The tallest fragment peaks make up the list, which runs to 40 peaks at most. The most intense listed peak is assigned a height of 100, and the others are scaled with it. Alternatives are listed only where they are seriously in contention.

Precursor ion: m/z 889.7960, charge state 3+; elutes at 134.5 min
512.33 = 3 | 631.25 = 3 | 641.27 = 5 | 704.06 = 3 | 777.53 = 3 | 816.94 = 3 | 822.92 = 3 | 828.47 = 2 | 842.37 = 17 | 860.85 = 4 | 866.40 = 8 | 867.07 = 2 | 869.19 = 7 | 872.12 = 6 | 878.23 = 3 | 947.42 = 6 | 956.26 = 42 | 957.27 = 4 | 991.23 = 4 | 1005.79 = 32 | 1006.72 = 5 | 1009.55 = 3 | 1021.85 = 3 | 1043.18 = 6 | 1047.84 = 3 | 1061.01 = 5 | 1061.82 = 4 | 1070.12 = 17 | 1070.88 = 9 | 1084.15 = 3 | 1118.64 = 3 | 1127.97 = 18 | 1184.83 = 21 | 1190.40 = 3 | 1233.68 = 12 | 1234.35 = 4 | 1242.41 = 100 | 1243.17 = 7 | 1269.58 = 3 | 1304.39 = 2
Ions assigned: 1242.41 is y21²⁺; 956.26 is y16²⁺; 1005.79 is y17²⁺; 1184.83 is y20²⁺; 1127.97 is y19²⁺; 842.37 is y7 or y14²⁺; 1070.12 is y18²⁺; 866.40 is y22³⁺; 641.27 is b6-NH3; 631.25 is b11²⁺; 704.06 is y12²⁺; 777.53 is y13²⁺
Match: AIDNDEVEVEFFGTMKPFILKPK
ID confidence: 0.90
Next best: n/a
Mods: none
Formula: C124H191N27O36S
Calculated mass: 2666.3666 Da
Precursor error: -0.2 ppm
Neutral mass: 2666.366 Da

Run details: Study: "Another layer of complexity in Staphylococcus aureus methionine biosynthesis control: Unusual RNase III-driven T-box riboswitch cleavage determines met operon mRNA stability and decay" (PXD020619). Sample: Staphylococcus aureus subsp. aureus str. Newman. The protease used was trypsin. For these spectra the fragmentation method was CID. Expect fragment mass errors of up to 0.5 m/z.